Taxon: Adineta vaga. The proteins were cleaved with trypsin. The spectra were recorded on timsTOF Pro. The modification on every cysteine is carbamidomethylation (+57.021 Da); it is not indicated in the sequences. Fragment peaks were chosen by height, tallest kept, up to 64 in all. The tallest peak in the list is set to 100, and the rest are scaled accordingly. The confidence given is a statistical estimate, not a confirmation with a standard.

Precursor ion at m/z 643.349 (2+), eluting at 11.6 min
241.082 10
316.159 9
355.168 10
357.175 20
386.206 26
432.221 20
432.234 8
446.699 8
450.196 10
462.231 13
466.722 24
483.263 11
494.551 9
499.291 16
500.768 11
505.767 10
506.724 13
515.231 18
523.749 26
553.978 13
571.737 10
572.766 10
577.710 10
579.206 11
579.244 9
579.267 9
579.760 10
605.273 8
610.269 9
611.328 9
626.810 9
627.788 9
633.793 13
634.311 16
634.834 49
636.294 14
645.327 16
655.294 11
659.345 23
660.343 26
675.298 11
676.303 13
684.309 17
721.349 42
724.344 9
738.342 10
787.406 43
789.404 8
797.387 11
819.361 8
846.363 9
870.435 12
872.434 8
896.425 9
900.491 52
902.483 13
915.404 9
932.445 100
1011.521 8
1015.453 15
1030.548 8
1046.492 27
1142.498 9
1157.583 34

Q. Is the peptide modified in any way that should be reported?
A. No.

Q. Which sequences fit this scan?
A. KEQLQNEIQR (99%)

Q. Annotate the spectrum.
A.
| m/z | ion |
|---|---|
| 659.345 | y5 |
| 787.406 | y6 |
| 900.491 | y7 |
| 1157.583 | y9 |
| 386.206 | b3 |
| 499.291 | b4 |
| 870.435 | b7 |
| 1011.521 | y8-NH3 |
| 505.767 | y8-H2O²⁺ |
| 483.263 | b8-H2O²⁺ |
| 634.834 | precursor-NH3²⁺ |
| 357.175 | int. NEI |
Likely interfering peptide: AAESELHDAADR (2+, m/z 642.80): y4 432.221, y6 684.309, b7 738.342, y7 797.387